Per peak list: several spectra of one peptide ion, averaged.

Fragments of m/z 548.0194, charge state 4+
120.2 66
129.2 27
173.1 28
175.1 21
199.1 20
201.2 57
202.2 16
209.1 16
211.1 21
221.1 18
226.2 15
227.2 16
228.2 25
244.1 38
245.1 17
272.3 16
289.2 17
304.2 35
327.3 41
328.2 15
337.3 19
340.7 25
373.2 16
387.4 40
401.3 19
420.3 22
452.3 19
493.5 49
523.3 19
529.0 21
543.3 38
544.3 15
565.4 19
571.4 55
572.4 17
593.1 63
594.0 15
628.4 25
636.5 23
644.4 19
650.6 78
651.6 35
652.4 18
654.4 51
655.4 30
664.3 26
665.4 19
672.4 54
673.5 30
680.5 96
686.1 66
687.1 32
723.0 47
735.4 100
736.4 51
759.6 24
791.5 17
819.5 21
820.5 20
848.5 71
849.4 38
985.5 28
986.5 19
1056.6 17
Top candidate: ARVPFTFADGAAHIADEMGGR
Estimated confidence: 0.99
Modified residues: none
Formula: C95H145N29O29S
Theoretical neutral mass: 2188.0484 Da
Bonds covered: 15 of 20
Stretches of unproven order: A1-R2, P4-F5, G10-A11, D16-E17
Fragment ions:
175.1: y(1)
289.2: y(3)
420.3: y(4)
664.3: y(6)
735.4: y(7)
848.5: y(8)
985.5: y(9)
493.5: y(9)(2+)
1056.6: y(10)
529.0: y(10)(2+)
593.1: y(12)(2+)
650.6: y(13)(2+)
686.1: y(14)(2+)
759.6: y(15)(2+)
228.2: b(2)
327.3: b(3)
571.4: b(5)
672.4: b(6)
819.5: b(7)
654.4: b(6)-H2O
644.4: a(6)
791.5: a(7)
120.2: imm. F
572.4: b(5) 13C
673.5: b(6) 13C
736.4: y(7) 13C
849.4: y(8) 13C
986.5: y(9) 13C

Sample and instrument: Source species: Zea mays. Fragmentation technique: HCD. Fragment m/z values are accurate only to about 0.5.